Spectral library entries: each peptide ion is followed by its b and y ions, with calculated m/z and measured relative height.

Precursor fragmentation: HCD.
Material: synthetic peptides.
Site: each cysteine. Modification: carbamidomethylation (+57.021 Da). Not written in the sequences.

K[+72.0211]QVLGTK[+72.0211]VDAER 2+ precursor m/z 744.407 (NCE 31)
175.119 231 y1
304.162 52 y2
329.182 999 b2
375.199 213 y3
395.209 15 y6++
428.250 824 b3
445.733 5 y7++
474.243 6 y8++
490.226 121 y4
530.785 16 y9++
541.334 77 b4
589.294 105 y5
598.356 6 b5
644.349 23 y11++
699.404 19 b6
789.410 144 y6
890.458 125 y7
899.520 9 b7
947.479 829 y8
1060.563 736 y9
1159.632 730 y10
1184.652 3 b10
1287.690 60 y11

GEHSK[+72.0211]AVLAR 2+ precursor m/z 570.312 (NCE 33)
175.119 319 y1
187.071 38 b2
246.156 80 y2
324.130 329 b3
359.240 135 y3
411.162 103 b4
458.309 137 y4
477.280 774 y8++
529.346 365 y5
541.801 19 y9++
611.278 59 b5
682.315 81 b6
729.462 384 y6
781.384 86 b7
816.494 999 y7
894.468 25 b8
953.553 116 y8
965.505 20 b9

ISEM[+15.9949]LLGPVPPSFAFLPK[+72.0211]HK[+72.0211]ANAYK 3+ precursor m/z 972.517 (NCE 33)
147.113 153 y1
201.123 36 b2
477.201 70 b4
566.293 66 y5
760.391 57 b7
766.409 48 y6
766.417 48 y12++
857.444 111 b8
883.467 88 y14++
903.468 53 y7
956.512 90 b9
980.520 211 y16++
1107.091 52 y19++
1200.637 65 y9
1268.169 999 b22++

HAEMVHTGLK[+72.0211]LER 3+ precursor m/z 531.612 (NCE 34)
175.119 289 y1
209.103 437 b2
209.126 2 y3++
304.162 69 y2
309.184 19 y4++
338.146 147 b3
353.160 341 b6++
365.727 25 y5++
394.237 7 y6++
403.684 118 b7++
417.246 175 y3
432.195 97 b8++
444.761 32 y7++
469.186 315 b4
488.737 41 b9++
513.291 185 y8++
562.825 29 y9++
568.255 706 b5
588.795 62 b10++
617.362 295 y4
628.345 36 y10++
645.337 8 b11++
692.866 66 y11++
705.314 56 b6
709.858 11 b12++
728.385 155 y12++
730.446 178 y5
787.467 904 y6
806.361 8 b7
863.383 9 b8
888.515 999 y7
976.467 21 b9
1025.574 248 y8
1124.642 49 y9
1176.583 4 b10
1255.683 14 y10

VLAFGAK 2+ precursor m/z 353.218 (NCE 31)
147.113 120 y1
213.160 246 b2
218.150 69 y2
275.171 170 y3
284.197 20 b3
303.684 9 y6++
422.240 176 y4
488.287 2 b5
493.277 999 y5
559.324 7 b6
606.361 448 y6